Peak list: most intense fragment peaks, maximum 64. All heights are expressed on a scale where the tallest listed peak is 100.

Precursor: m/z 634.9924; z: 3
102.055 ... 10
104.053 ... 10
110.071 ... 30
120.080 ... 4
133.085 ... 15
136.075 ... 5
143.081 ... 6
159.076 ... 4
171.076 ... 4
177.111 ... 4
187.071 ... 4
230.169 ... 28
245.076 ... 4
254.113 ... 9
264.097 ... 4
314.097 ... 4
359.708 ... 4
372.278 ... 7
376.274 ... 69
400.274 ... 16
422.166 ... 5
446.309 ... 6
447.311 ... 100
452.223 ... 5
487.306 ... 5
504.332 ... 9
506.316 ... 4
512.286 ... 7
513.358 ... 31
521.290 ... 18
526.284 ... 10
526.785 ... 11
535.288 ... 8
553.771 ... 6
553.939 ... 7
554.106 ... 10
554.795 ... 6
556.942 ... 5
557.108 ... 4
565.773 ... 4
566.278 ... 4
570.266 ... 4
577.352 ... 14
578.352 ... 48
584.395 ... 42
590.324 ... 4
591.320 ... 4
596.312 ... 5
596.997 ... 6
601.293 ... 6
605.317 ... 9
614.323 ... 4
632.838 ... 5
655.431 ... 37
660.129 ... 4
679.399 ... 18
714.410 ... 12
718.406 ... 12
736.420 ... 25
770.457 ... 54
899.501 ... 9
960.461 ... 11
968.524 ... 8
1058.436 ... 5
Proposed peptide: [TMT6plex]-GILAADES[Phospho]TGTMAK[TMT6plex] (very likely, 95%); else [TMT6plex]-GILAADEST[Phospho]GTMAK[TMT6plex] (long shot, 5%)
The site of the modification is ambiguous.
Elemental formula: C72[13C]8H138N17[15N]2O29PS
Monoisotopic mass: 1901.9575 Da
Precursor mass error: -1.1 ppm
Explained intensity: 64%
Bond coverage: 11 of 13
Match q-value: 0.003
Protein match: Fructose-bisphosphate aldolase B (aldob, Q8JH71)
Taxon: Danio rerio
Precursor neutral mass: 1901.955 Da
Order not shown by the fragments: G1-I2, S8-T9
Fragment annotation (top candidate):
376.27,y1
447.31,y2
578.35,y3
679.40,y4
736.42,y5
400.27,b2
513.36,b3
584.40,b4
655.43,b5
770.46,b6
899.50,b7
718.41,y5-H2O
359.71,y5-H2O 2+
968.52,b8-H3PO4
372.28,a2
143.08,internal AA
159.08,internal TG
187.07,internal AD
245.08,internal DE
102.06,imm. E
104.05,imm. M
230.17,cleaved tag

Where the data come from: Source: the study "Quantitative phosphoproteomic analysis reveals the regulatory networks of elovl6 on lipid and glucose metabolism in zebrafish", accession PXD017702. The sample was taken from Danio rerio. The study asks how loss of the fatty acid elongase elovl6 rewires lipid and glucose metabolism in zebrafish liver. Livers of wild-type and elovl6 knockout fish (three fish pooled per sample, three samples per genotype) were analysed by transcriptomics, TMT proteomics and TMT phosphoproteomics. These runs are high-pH fractions of one TMT-labelled, phosphopeptide-enriched pool holding both genotypes. Protease used: trypsin. Mass spectrometer: Q Exactive Plus. Fragmentation method: HCD.